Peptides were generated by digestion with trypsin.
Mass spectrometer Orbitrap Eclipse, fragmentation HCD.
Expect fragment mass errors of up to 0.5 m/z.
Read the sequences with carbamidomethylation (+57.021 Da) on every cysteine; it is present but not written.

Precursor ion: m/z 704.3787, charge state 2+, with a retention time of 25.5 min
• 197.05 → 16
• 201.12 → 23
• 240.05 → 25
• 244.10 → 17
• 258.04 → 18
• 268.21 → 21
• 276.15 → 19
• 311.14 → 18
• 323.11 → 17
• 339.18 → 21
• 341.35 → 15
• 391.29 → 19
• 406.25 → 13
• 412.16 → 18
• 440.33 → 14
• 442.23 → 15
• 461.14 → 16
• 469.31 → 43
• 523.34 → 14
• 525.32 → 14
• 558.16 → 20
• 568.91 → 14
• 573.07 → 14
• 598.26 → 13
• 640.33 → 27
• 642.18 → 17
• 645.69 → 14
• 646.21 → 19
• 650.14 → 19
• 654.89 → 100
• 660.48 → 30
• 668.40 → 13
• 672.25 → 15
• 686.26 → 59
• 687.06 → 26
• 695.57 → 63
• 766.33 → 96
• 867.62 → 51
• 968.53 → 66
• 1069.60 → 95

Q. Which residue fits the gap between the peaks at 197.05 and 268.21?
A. The peaks are 71.16 apart, matching alanine (A) with residue mass 71.04.

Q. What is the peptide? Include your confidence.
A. {"VPAATTTPAEGPPAK": "99%"}

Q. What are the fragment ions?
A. 654.89 -> y14++, 766.33 -> y8+, 1069.60 -> y11+, 968.53 -> y10+, 695.57 -> prec-H2O++, 867.62 -> y9+, 469.31 -> y5+, 240.05 -> a3+, 201.12 -> y2-NH3+, 268.21 -> b3+, 339.18 -> b4+, 311.14 -> a4+, 412.16 -> y4+ or a5+, 197.05 -> b2+, 440.33 -> b5+, 523.34 -> b6-H2O+, 598.26 -> y6+

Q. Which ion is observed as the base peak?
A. mz=654.89; ion=y14++; description=the last 14 residues (PAATTTPAEGPPAK), charge 2+